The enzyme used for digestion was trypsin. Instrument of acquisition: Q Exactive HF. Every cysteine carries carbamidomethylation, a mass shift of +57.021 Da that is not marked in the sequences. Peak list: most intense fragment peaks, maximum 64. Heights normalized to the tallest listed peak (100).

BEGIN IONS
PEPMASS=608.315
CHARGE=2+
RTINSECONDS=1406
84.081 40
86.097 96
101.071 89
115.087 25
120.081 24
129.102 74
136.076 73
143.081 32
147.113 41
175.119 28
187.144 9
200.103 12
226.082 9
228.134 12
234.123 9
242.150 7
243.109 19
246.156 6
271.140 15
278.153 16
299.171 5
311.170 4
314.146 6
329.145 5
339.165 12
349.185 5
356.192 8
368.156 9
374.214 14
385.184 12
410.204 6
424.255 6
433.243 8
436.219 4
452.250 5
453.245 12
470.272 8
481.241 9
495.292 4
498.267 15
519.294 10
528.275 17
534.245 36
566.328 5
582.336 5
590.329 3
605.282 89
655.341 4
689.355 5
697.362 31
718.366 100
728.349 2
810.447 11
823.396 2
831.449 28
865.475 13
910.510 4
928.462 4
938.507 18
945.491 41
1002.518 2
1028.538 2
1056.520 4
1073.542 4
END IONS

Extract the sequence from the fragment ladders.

The precursor appears at m/z 608.315 with charge 2+; its neutral mass is 1214.615 Da.

y ions: C-terminus first, starting mass water plus a proton (19.018):
y1 175.119: +156.101 = R
y2 246.156: +71.037 = A
y? 374.214: +128.058 = a gap, perhaps Q, or A + G
y? 534.245: +160.031 = C(+57.02)
y? 605.282: +71.037 = A
y? 718.366: +113.084 = L/I
y? 831.449: +113.083 = L/I
y? 945.491: +114.042 = N
y? 1073.542: +128.051 = Q
From the final y ion to the full peptide (MH+): 142.08 = a mass that would fit A + A

The b series goes from the N-terminus, and its starting value is a proton (1.007):
b2 143.081: +142.074 = a mass that would fit A + A
b3 271.140: +128.059 = Q
b4 385.184: +114.044 = N
b5 498.267: +113.083 = L/I

Partial sequence: [142.074]QNLLAC[128.058]AR. I and L are not distinguished.

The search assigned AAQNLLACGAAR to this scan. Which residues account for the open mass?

The gap of 142.074 is AA, calculated 142.074.
The gap of 128.058 is GA, calculated 128.059.
The peptide's calculated mass is 1214.619 Da.

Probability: 99%
Ion assignments: 175.12 = y1 | 246.16 = y2 | 374.21 = y4 | 534.25 = y5 | 605.28 = y6 | 718.37 = y7 | 831.45 = y8 | 945.49 = y9 | 1073.54 = y10 | 143.08 = b2 | 271.14 = b3 | 385.18 = b4 | 498.27 = b5 | 928.46 = y9-NH3 | 1056.52 = y10-NH3 | 368.16 = b4-NH3 | 481.24 = b5-NH3 | 115.09 = a2 | 470.27 = a5 | 200.10 = int. AQ | 228.13 = int. NL | 243.11 = int. QN | 314.15 = int. AQN | 356.19 = int. QNL | 86.10 = imm(L/I) | 101.07 = imm(Q)